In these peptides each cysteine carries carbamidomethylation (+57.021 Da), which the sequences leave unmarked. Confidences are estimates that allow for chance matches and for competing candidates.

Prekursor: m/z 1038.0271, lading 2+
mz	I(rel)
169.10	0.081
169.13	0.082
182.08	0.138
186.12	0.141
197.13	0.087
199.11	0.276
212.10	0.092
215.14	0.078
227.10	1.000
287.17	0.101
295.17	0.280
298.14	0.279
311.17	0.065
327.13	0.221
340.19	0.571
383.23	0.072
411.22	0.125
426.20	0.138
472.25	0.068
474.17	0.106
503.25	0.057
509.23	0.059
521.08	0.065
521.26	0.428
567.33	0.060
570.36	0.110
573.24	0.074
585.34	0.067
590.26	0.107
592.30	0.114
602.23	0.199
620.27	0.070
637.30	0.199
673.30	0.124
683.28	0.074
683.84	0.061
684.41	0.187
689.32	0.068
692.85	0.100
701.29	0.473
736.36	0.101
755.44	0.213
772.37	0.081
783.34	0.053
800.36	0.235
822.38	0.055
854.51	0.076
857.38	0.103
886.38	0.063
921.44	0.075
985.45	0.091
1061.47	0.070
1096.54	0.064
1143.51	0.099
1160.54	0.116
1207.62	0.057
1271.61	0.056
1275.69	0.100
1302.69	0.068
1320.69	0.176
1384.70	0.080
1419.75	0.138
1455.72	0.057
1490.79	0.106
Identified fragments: a2 at 169.13 | y1 at 182.08 | b2 at 197.13 | int TGK at 287.17 | y2 at 295.17 | int APE at 298.14 | b3 at 311.17 | int PND at 327.13 | int PEL at 340.19 | int APEL at 411.22 | b4 at 426.20 | int PNDM(+15.99) at 474.17 | y4-H2O at 503.25 | b5-CH4SO at 509.23 | y4 at 521.26 | b5 at 573.24 | y5 at 592.30 | int PNDM(+15.99)Q at 602.23 | b6-CH4SO at 637.30 | a6 at 673.30 | b6-H2O at 683.28 | b13-H2O²⁺ at 683.84 | b13²⁺ at 692.85 | b6 at 701.29 | b7-CH4SO at 736.36 | a7 at 772.37 | b7-NH3 at 783.34 | b7 at 800.36 | b8 at 857.38 | b9-CH4SO at 921.44 | b9 at 985.45 | b11 at 1143.51 | b12 at 1271.61 | y12 at 1275.69 | b13-CH4SO at 1320.69 | b13 at 1384.70 | b14-CH4SO at 1419.75 | b15-CH4SO at 1490.79
Possible identities:
* VPNDM(+15.99)QVGQTGKIVAPELY, 99%
Modified residues: oxidation on M5
Theoretical neutral mass: 2074.0405 Da
Share of listed intensity explained: 63%
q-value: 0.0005
From protein: Probable electron transfer flavoprotein subunit alpha, mitochondrial (F27D4.1, Q93615)
Neutral mass: 2074.040 Da
Order taken from the database: V1-P2, T10-G11, P16-E17

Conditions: Sample source (organism): Caenorhabditis elegans. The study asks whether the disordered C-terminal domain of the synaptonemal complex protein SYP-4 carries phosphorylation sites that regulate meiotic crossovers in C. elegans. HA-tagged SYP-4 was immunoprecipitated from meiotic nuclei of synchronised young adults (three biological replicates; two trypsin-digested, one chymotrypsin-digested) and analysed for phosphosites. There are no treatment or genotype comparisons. Recorded for this sample: strain: syp-4::ha(ie29); gfp::cosa-1(meIs8); genotype: HA-tagged SYP-4, GFP-tagged COSA-1; material: meiotic nuclei from germline; time: young adult (48 hours after L1); medium: peptone-enriched nematode growth medium with E. coli OP50; treatment: bait: anti-HA antibody (SYP-4::HA); extract: anti-HA immunoprecipitation, in-gel digestion. Digestion of the proteins employed chymotrypsin.